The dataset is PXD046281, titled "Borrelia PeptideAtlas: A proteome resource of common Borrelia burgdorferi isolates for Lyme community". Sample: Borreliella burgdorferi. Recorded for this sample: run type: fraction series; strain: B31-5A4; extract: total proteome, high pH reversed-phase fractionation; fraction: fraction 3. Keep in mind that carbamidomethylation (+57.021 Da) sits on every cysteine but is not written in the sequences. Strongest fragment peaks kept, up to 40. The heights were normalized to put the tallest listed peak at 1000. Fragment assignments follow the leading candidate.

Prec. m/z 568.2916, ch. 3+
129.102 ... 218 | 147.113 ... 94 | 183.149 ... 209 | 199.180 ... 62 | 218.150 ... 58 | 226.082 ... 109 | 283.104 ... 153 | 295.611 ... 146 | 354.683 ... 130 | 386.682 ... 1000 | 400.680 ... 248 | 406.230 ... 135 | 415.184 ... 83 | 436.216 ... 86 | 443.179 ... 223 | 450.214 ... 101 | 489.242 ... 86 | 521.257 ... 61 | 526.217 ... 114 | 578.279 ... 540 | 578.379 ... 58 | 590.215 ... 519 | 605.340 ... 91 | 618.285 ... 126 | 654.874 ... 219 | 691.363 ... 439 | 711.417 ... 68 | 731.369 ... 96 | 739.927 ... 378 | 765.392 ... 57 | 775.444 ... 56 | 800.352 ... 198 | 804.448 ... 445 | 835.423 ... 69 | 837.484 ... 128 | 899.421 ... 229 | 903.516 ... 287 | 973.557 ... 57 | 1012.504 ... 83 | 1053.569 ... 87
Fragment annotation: {"147.113": "y1 +K", "218.150": "y2 +A", "406.230": "y4 +ST", "521.257": "y5 +D", "578.279": "y6 +G", "691.363": "y7 +I", "804.448": "y8 +L", "903.516": "y9 +V", "443.179": "b4", "590.215": "b5 +M[Oxidation]", "295.611": "b5^2+", "800.352": "b7 +PI", "400.680": "b7^2+", "899.421": "b8 +V", "450.214": "b8^2+", "1012.504": "b9 +L", "129.102": "y1-H2O", "526.217": "b5-CH4SO", "835.423": "b8-CH4SO", "415.184": "a4"}
Match: [Gln->pyro-Glu]-QHGHM[Oxidation]PIVLIGDSTAK
Posterior probability: 0.99
Alternative assignments: none in contention
PTMs: cyclisation to pyroglutamate on the N-terminus and oxidation on M5
Calculated monoisotopic mass: 1701.8508 Da
Error: +1.2 ppm
Intensity explained: 57%
Backbone bonds with an ion: 10 of 15
Measured neutral mass: 1701.853 Da